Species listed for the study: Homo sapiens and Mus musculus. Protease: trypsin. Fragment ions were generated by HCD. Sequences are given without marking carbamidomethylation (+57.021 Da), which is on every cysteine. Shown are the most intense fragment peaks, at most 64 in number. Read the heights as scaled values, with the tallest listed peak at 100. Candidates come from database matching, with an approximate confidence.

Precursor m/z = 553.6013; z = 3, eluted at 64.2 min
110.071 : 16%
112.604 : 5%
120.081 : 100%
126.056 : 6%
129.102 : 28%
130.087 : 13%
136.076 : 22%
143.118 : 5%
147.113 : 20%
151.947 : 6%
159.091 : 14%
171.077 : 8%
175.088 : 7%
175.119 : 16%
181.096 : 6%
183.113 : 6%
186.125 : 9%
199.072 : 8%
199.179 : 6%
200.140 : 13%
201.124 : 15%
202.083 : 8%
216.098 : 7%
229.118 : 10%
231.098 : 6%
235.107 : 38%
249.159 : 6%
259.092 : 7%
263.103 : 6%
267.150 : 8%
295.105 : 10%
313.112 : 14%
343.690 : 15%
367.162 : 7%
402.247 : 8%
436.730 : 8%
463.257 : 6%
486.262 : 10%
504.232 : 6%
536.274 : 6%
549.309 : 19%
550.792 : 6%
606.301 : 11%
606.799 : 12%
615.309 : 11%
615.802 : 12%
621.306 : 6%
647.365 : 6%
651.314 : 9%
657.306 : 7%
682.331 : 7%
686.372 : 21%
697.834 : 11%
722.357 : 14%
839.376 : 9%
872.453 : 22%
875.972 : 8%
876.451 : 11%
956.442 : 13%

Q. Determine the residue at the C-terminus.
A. Asparagine, symbol N.

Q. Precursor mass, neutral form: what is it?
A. Computed: 1657.782 Da. Method: (m/z − 1.00728) × 3.

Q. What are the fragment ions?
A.
120.08,imm. F
872.45,y_6
686.37,y_5
549.31,y_4
110.07,imm. H
201.12,int(VE-CO)
343.69,y_5²⁺
313.11,b_3-H2O
159.09,imm. W
606.80,y_9-NH3²⁺
615.31,y_9²⁺
606.30,y_9-H2O²⁺
229.12,int(VE)
486.26,y_7²⁺
436.73,y_6²⁺
402.25,y_3
202.08,int(SN)
199.07,b_2-H2O
259.09,int(EE)
231.10,int(EE-CO)
550.79,y_8²⁺

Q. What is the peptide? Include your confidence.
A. ESNVEEVWHFLRN - 99%

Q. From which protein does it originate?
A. inorganic diphosphatase (Ppa2, D3Z636, Mus musculus), residues 317 to 329.

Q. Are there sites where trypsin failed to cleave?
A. Yes; the enzyme missed 1, after R12.